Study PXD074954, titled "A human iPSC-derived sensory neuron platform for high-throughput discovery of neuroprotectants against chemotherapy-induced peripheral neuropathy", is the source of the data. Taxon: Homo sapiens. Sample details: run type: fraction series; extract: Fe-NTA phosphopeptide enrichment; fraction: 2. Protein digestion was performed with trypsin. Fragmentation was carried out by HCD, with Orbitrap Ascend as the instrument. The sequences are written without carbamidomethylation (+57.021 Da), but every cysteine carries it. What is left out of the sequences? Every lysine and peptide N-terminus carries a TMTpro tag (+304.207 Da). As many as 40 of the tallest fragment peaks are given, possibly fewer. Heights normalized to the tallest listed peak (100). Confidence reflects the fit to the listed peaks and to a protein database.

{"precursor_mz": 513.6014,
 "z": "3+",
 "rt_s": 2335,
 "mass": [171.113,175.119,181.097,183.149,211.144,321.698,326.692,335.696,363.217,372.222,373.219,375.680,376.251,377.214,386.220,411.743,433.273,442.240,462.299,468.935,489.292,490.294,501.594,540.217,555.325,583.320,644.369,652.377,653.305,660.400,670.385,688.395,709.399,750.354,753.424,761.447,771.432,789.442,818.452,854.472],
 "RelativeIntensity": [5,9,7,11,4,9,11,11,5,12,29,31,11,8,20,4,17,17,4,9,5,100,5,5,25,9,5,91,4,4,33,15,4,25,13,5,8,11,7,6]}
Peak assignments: 175.12 [y1 +R], 373.22 [y3 +PT], 540.22 [y4 +S[Phospho]], 653.31 [y5 +L], 750.35 [y6 +P], 375.68 [y6++], 376.25 [b1 +A], 433.27 [b2 +G], 490.29 [b3 +G], 688.40 [b5 +PT], 789.44 [b6 +T], 442.24 [y4-H3PO4], 555.33 [y5-H3PO4], 652.38 [y6-H3PO4], 326.69 [y6-H3PO4++], 753.42 [y7-H3PO4], 377.21 [y7-H3PO4++], 854.47 [y8-H3PO4], 670.39 [b5-H2O], 771.43 [b6-H2O], 462.30 [a3], 660.40 [a5], 761.45 [a6], 183.15 [PL-CO internal], 211.14 [PL internal]
Ranking:
* AGGPTTPLS[Phospho]PTR, probability 0.98
Chemical formula: C57[13C]7H109N16[15N]2O23P | Calculated mass: 1537.7826 Da | Precursor mass error: -0.2 ppm | Bonds covered: 9 of 11 | Order taken from the database: P4-T5, P10-T11